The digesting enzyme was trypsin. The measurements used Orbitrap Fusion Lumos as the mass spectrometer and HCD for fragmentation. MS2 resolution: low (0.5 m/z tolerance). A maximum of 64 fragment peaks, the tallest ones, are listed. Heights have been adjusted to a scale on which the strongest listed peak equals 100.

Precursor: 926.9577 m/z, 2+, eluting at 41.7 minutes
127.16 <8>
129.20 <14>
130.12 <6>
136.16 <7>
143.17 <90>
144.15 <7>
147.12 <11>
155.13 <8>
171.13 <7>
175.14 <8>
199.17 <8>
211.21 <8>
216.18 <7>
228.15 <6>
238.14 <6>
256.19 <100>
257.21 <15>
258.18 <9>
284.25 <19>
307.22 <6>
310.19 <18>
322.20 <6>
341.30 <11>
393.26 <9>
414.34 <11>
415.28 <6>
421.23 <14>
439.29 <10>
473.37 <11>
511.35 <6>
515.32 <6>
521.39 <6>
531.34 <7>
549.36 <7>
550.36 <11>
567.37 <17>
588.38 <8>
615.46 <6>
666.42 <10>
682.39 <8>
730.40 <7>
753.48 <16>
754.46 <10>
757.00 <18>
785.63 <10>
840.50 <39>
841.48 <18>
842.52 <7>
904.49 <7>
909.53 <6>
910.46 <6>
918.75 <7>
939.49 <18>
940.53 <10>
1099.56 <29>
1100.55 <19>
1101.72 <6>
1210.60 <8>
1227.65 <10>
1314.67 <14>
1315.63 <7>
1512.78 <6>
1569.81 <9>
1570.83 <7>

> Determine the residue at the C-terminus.
Lysine, written K.

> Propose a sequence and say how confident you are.
[Carbamidomethyl]-LLGPTSQC[Carbamidomethyl]VSSVQEYK
ID confidence: fairly confident

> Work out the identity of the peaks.
y_1-H2O at 129.20; immonium Y at 136.16; a_1 at 143.17; y_1 at 147.12; b_1 at 171.13; a_2 at 256.19; b_2 at 284.25; y_2 at 310.19; b_3 at 341.30; y_3-H2O at 421.23; y_3 at 439.29; a_5 at 511.35; b_5-H2O at 521.39; y_4-H2O at 549.36; y_4-NH3 or y_9++ at 550.36; y_4 at 567.37; y_5 at 666.42; y_6 at 753.48; b_7 at 754.46; y_13++ at 757.00; y_14++ at 785.63; y_7 at 840.50; y_7 isotope at 841.48; y_8 at 939.49; y_8 isotope at 940.53; y_9 at 1099.56; y_10-NH3 at 1210.60; y_10 at 1227.65; y_11 at 1314.67; y_11 isotope at 1315.63; y_13 at 1512.78; y_14 at 1569.81; y_14 isotope at 1570.83

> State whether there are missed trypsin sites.
None present.